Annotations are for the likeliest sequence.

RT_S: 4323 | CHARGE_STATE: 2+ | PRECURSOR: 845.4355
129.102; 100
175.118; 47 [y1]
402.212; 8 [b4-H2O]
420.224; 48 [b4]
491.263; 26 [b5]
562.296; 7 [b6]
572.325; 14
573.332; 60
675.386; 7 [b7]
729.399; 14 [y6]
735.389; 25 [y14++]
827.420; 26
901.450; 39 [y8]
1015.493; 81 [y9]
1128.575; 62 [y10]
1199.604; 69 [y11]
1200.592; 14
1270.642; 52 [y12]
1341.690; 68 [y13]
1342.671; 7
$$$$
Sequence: GYKAAALNGDIAQNQR, 99%
Formula: C71H116N24O24 | Error: -1.8 ppm | Matched intensity: 71% | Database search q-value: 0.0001 | Observed mass: 1688.856 Da | Residues the ladder does not order: G1-Y2, G9-D10, I11-Q15

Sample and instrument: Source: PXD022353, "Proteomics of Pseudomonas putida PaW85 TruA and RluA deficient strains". The sample under study is from Pseudomonas putida KT2440. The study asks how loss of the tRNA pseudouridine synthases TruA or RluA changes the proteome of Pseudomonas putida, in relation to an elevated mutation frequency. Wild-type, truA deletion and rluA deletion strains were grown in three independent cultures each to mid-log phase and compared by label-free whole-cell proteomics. Cells grown in M9 glucose + casamino acids to mid-log (OD580 ~1.0); whole-cell proteome trypsin digested; label-free LC-MS/MS on Agilent 1200 nanoLC with LTQ Orbitrap XL; MaxQuant/Perseus quantification. The sample: strain: PaW85 (KT2440 isogenic); material: whole cells; genotype: wild type; medium: M9 glucose + casamino acids; time: mid-log phase. The proteins were cleaved with trypsin. Run on LTQ Orbitrap XL.